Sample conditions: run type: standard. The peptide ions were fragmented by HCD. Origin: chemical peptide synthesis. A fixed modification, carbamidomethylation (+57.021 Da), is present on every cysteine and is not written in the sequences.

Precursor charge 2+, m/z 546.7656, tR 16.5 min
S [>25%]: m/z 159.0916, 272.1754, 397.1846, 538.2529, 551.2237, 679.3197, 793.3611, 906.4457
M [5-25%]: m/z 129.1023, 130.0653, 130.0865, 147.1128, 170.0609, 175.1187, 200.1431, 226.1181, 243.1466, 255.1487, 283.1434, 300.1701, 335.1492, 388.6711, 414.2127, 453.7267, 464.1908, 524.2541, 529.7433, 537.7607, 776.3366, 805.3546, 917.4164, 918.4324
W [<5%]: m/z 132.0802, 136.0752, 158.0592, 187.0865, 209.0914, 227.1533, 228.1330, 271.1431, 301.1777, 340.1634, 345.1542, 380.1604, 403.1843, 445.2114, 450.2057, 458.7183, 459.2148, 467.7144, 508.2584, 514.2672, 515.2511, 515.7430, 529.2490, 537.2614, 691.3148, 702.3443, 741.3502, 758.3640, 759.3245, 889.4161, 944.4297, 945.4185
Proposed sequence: WLNKSECR
ID confidence: 99%
PTMs: only the fixed ones
Molecular formula: C46H73N15O14S
Monoisotopic mass: 1091.5182 Da
Interpreted peaks: immonium W (159.0916); y1 (175.1187); internal-LN (228.1330); internal-NK (243.1466); a2 (272.1754); b2 (300.1701); y2 (335.1492); y5(2+) (340.1634); y6-NH3(2+) (388.6711); y6(2+) (397.1846); b3 (414.2127); y7-NH3(2+) (445.2114); y7(2+) (453.7267); y3 (464.1908); precursor-H2O(2+) (537.7607); precursor-NH3(2+) (538.2529); y4 (551.2237); y5 (679.3197); b6-NH3 (741.3502); y6-NH3 (776.3366); y6 (793.3611); y7-NH3 (889.4161); y7 (906.4457)